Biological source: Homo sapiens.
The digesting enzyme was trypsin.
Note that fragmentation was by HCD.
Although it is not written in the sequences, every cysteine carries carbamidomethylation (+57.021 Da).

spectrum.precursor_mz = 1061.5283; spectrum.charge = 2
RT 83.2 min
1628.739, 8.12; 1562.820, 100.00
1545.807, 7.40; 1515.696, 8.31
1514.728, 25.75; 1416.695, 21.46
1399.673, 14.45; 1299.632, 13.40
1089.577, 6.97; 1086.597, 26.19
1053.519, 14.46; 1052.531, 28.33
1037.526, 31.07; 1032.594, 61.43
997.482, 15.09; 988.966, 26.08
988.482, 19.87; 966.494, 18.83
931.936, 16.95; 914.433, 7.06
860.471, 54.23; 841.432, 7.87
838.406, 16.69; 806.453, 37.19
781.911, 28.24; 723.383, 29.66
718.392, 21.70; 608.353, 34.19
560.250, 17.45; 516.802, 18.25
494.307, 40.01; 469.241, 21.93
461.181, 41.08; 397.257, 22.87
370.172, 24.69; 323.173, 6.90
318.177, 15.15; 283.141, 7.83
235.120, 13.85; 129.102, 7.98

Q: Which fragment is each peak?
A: 1562.820 y13 | 461.181 b4 | 494.307 y4 | 608.353 y5 | 723.383 y6 | 1052.531 precursor-H2O++ | 781.911 y13++ | 1514.728 b13 | 397.257 y3 | 988.482 b17++ | 966.494 y8 | 560.250 b5 | 931.936 b16++ | 838.406 y7 | 1399.673 b12 | 235.120 int(PH) | 1628.739 b14 | 129.102 y1-H2O | 283.141 b3-H2O | 1545.807 y13-NH3 | 914.433 b8

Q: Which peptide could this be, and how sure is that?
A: ATQCVPKEEIKDDNPHLK (high)

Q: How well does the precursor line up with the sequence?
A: Error -4.9 ppm vs. calculated m/z 1061.5335.

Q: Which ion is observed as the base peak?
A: mz=1562.820; ion=y13; description=the last 13 residues (PKEEIKDDNPHLK), charge 1+